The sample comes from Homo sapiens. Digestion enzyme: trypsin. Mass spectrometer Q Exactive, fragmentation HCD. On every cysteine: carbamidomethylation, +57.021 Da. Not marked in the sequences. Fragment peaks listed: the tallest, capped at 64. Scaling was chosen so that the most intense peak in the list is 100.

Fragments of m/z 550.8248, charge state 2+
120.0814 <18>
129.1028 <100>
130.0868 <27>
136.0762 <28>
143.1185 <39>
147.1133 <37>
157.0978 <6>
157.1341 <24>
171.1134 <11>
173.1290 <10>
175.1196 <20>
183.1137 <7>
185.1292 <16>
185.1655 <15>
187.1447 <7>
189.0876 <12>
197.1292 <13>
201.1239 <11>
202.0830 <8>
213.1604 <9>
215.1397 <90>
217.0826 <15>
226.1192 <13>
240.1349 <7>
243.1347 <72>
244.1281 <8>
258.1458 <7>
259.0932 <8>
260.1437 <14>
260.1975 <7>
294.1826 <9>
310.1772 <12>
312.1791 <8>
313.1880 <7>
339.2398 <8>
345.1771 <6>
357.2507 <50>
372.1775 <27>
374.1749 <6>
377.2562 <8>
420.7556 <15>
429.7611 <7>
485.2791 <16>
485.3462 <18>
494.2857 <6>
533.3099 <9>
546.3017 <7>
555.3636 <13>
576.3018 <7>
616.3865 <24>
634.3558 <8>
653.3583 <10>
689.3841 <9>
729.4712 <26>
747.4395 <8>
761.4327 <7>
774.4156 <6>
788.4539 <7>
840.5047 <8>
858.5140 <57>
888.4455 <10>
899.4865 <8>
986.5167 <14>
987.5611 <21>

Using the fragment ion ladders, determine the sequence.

The uncharged mass of the precursor at m/z 550.8248 (2+) is 1099.635 Da.

The y-ion series, read from the C-terminus, with a start of 19.018 (water plus a proton):
y1 147.1133: +128.0955 = K
y2 260.1975: +113.0842 = L/I
y3 357.2507: +97.0532 = P
y4 485.3462: +128.0955 = K
y5 616.3865: +131.0403 = M
y6 729.4712: +113.0847 = L/I
y7 858.5140: +129.0428 = E
y8 987.5611: +129.0471 = E
MH+ exceeds the last y ion by 113.08, corresponding to L/I

From the N-terminus, the b series, with one proton (1.007) as its origin:
b2 243.1347: +242.1274 = a gap consistent with E + L/I, or K + N
b3 372.1775: +129.0428 = E

The peptide comes out as LEELMKPLK, calculated mass 1099.631 Da. Caveat: nothing in these steps tells L from I.

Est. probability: 0.99
What each peak is:
| m/z | ion |
|---|---|
| 129.1028 | y_1-H2O+ |
| 215.1397 | a_2+ |
| 243.1347 | b_2+ |
| 858.5140 | y_7+ |
| 357.2507 | y_3+ |
| 147.1133 | y_1+ |
| 372.1775 | b_3+ |
| 130.0868 | y_1-NH3+ |
| 729.4712 | y_6+ |
| 616.3865 | y_5+ |
| 987.5611 | y_8+ |
| 485.3462 | y_4+ |
| 485.2791 | y_8-H2O++ |
| 420.7556 | y_7-H2O++ |
| 260.1437 | int(MK) |
| 840.5047 | y_7-H2O+ |
| 339.2398 | y_3-H2O+ |
| 259.0932 | int(EE) |
| 260.1975 | y_2+ |
| 429.7611 | y_7++ |
| 494.2857 | y_8++ |
| 374.1749 | int(ELM) |